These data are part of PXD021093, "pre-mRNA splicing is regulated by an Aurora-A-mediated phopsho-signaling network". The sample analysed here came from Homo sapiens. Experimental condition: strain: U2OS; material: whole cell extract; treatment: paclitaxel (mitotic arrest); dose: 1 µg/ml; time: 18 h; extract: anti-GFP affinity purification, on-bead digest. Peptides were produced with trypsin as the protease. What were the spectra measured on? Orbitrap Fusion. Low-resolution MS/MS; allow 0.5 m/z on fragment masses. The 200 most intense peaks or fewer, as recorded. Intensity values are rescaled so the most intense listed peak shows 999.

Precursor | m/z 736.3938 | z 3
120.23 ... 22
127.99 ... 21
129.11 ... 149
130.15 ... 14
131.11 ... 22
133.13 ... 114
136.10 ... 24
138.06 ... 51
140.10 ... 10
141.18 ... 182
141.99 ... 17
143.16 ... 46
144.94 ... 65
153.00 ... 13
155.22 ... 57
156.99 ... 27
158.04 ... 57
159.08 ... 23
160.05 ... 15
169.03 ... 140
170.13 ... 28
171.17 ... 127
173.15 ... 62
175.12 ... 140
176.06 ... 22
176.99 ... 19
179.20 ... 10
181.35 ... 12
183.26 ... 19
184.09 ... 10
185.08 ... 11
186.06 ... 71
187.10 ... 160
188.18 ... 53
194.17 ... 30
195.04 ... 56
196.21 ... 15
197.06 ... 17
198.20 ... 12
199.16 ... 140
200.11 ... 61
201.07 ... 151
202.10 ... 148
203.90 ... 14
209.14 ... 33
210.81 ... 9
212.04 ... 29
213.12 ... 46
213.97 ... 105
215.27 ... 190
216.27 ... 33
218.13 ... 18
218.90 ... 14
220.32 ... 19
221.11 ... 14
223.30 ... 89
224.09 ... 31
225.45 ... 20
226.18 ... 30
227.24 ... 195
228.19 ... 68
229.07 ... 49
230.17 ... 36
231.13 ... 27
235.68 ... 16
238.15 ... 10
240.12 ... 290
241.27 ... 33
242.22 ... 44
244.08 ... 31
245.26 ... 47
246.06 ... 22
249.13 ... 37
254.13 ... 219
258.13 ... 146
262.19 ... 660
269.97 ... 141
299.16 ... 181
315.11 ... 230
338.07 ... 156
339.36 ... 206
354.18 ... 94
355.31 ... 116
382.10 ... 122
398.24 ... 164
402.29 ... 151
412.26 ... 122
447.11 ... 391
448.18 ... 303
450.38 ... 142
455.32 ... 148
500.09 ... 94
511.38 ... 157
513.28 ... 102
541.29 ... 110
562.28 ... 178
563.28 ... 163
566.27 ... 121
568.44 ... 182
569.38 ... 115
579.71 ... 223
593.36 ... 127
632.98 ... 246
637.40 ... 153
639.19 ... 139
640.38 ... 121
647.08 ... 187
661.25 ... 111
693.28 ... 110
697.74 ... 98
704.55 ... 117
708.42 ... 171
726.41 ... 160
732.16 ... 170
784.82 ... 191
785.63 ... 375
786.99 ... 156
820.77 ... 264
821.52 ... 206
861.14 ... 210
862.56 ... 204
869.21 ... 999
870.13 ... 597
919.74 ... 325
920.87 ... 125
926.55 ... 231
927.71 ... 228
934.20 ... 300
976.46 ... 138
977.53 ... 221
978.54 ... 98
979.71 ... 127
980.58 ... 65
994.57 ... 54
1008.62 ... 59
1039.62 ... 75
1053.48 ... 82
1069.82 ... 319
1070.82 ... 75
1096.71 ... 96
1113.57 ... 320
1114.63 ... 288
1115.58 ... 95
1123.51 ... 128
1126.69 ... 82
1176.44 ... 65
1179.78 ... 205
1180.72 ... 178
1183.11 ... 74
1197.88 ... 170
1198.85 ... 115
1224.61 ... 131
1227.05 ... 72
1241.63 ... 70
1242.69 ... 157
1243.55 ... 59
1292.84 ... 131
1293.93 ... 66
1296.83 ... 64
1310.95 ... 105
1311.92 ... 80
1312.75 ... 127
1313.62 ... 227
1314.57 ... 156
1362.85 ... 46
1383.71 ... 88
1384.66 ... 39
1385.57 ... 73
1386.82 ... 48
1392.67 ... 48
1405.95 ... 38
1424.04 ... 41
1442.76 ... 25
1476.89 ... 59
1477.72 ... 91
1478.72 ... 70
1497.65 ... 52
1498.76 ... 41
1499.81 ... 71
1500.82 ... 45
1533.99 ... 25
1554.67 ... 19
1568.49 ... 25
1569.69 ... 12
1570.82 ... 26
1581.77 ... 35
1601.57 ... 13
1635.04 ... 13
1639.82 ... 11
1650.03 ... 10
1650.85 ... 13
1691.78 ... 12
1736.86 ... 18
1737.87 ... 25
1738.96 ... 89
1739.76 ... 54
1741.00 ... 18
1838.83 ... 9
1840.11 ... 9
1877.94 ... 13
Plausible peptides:
1) EKLLLWSQRMVEGYQ[Deamidated]GLR	70%
2) EKLLLWSQ[Deamidated]RMVEGYQGLR	5%
3) something unlisted	25%
Fragment annotation (top candidate): 136.10 immonium Y, 173.15 y3++, 175.12 y1, 240.12 b2-H2O, 258.13 b2, 299.16 b5++, 354.18 b3-NH3, 412.26 y7++, 637.40 y5, 785.63 b13++, 862.56 y14++, 1039.62 y17++, 1053.48 y9, 1570.82 b13